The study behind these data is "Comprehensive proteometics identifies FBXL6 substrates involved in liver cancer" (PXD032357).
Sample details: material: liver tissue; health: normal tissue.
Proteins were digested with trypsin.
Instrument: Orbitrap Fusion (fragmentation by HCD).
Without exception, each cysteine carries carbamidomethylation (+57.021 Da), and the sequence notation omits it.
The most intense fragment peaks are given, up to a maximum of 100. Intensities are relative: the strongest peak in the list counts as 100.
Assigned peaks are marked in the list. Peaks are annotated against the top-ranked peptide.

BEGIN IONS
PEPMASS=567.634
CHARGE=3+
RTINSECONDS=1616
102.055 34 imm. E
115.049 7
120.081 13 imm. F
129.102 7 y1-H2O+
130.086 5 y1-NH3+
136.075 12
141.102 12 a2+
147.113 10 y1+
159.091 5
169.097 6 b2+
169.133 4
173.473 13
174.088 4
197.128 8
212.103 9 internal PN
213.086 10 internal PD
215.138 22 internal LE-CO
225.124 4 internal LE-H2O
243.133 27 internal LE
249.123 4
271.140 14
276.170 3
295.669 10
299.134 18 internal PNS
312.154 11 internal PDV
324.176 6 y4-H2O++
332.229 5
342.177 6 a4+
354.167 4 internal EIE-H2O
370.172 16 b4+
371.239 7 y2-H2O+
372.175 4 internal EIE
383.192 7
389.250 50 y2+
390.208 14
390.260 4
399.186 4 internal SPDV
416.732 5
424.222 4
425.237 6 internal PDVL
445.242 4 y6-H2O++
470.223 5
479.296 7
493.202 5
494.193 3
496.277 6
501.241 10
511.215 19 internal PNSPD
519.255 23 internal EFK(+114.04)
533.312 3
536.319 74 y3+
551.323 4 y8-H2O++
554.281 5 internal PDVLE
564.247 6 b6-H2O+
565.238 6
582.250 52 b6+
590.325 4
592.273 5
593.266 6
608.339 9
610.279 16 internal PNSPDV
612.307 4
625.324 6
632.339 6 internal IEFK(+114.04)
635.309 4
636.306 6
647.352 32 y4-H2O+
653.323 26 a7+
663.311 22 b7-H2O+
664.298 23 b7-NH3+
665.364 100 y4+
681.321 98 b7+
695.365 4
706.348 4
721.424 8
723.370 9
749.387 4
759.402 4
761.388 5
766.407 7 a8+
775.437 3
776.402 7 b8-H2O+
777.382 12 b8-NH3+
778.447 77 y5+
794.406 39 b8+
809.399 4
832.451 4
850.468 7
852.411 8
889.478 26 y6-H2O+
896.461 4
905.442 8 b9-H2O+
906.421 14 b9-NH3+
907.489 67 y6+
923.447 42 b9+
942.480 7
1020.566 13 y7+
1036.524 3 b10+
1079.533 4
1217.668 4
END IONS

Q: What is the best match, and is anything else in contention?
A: APNSPDVLEIEFK(+114.04)K
Confidence: 99%
Alternative assignments: none

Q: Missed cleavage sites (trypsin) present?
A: No missed cleavages.

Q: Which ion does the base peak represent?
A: The peak at m/z 665.364 belongs to y4+, i.e. the last 4 residues (EFKK), charge 1+.

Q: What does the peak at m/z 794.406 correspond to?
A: The peak at m/z 794.406 is b8+: the first 8 residues (APNSPDVL), charge 1+.